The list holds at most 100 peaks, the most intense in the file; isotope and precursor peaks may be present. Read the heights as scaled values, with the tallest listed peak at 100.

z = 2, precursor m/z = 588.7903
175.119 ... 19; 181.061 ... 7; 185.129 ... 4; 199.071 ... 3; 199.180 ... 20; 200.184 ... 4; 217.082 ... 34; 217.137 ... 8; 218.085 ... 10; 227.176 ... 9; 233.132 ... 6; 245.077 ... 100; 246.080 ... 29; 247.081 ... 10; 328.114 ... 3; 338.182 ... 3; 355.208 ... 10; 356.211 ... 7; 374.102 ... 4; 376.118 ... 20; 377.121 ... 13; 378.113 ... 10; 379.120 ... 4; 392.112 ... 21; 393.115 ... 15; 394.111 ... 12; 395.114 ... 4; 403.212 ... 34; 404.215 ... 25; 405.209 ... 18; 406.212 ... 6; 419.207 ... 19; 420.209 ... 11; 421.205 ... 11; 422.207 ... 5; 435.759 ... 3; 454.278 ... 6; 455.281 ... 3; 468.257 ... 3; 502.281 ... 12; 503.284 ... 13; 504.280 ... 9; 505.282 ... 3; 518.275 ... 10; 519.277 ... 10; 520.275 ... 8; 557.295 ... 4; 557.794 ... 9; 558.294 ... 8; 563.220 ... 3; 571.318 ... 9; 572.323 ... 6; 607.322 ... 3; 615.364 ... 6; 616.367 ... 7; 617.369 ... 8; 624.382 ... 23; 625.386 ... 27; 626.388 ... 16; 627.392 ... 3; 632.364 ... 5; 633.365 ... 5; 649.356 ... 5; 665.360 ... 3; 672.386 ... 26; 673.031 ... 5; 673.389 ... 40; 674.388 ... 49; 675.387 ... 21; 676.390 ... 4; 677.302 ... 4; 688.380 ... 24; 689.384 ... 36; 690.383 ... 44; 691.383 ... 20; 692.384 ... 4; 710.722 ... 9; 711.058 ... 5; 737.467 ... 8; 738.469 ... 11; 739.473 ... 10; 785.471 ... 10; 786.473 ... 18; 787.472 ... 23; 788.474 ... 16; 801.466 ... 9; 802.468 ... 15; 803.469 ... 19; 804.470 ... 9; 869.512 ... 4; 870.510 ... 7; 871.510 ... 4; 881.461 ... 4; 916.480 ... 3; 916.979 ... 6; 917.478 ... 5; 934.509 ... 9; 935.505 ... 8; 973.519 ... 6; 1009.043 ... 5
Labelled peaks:
175.119 y1 +R
403.212 y3 +PM
502.281 y4 +V
615.364 y5 +L
672.386 y6 +G
785.471 y7 +L
245.077 b2 +DE
392.112 b3 +M(ox)
328.114 b3-CH4SO
374.102 b3-H2O
217.082 a2
218.085 a2+i
246.080 b2+i
247.081 b2+2i
Peptide candidates:
#1 DEM(ox)LGLVPMR, probability 0.99
Modifications: oxidation on M3; Chemical formula: C49H85N13O16S2; Calculated monoisotopic mass: 1175.5679 Da; Precursor error: -1.5 ppm; Protein match: DNA repair protein RAD50 (RAD50, Q92878); Order not fixed by the main ion series: D1-E2, P8-M9

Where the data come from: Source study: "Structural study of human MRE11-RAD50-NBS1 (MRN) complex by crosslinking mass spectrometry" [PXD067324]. Biological source: Homo sapiens. The sample: material: purified recombinant MRN complex with ATM and DNA; strain: Expi293F (expression host); treatment: BS3 crosslinking with 80 bp dsDNA, ATP and ATM; extract: in-gel trypsin digest. Peptides were generated by digestion with trypsin. The mass spectrometer used for acquisition was Orbitrap Exploris 480. Charge deconvolution was applied to those fragments whose charge was readable.